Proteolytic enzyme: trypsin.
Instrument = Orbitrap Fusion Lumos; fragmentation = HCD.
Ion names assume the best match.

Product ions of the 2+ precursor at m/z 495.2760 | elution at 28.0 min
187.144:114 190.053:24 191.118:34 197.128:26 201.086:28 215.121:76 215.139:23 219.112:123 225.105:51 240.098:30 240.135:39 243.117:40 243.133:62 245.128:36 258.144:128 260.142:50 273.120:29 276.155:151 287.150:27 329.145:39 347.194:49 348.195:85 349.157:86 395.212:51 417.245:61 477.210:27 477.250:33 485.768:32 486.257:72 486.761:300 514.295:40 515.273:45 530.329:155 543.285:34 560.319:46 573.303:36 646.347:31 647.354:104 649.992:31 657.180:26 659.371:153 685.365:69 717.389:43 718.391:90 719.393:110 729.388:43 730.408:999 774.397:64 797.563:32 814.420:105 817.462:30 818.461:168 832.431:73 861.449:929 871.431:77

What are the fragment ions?
201.086  int(AE)
215.139  int(EL-CO)
243.117  b2-NH3+
243.133  int(EL)
260.142  b2+
417.245  y3+
486.761  prec-NH3++
530.329  y4+
573.303  b5+
659.371  y5+
730.408  y6+
861.449  y7+

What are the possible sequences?
* KMAELLER [99%]
Probably co-isolated: RFPNIADR (2+, m/z 494.77): b4+ 515.273, y6+ 685.365, b7+ 814.420, y7+ 832.431